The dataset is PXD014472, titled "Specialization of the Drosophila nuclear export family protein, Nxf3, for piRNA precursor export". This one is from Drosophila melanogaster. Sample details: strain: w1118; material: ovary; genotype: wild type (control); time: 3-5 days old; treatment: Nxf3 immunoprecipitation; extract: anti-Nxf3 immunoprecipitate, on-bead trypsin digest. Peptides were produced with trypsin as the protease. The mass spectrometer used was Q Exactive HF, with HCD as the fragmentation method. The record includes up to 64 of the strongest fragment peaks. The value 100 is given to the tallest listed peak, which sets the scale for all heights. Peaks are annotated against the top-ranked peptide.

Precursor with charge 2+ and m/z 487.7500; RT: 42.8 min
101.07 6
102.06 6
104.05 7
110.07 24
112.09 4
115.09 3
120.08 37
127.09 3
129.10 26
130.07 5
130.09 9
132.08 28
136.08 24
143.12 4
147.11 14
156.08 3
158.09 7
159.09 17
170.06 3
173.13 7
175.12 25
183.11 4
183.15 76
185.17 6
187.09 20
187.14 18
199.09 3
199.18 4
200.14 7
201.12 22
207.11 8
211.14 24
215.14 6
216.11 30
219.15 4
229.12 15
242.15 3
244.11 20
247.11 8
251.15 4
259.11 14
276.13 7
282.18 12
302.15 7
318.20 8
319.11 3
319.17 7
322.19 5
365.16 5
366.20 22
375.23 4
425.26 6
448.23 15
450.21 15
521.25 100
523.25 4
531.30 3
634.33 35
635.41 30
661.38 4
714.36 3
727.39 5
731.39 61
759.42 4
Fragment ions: 104.05 is imm(M); 112.09 is imm(R-NH3); 158.09 is y1-NH3; 159.09 is imm(W); 175.12 is y1; 216.11 is a2; 244.11 is b2; 282.18 is internal-PIA; 302.15 is y3-NH3; 319.17 is y3; 366.20 is y7++; 450.21 is y4; 521.25 is y5; 634.33 is y6; 714.36 is y7-NH3; 731.39 is y7
Rank 1: GWPIAMSGR
Confidence: very strong
Other contenders: none
Chemical formula: C43H67N13O11S
Theoretical neutral mass: 973.4804 Da
Matched intensity: 40%
Source protein: RNA helicase (DmRH5, Q8MZI3)
Neutral mass: 973.485 Da
Specificity: one end was not made by the enzyme
Order not shown by the fragments: G1-W2, S7-G8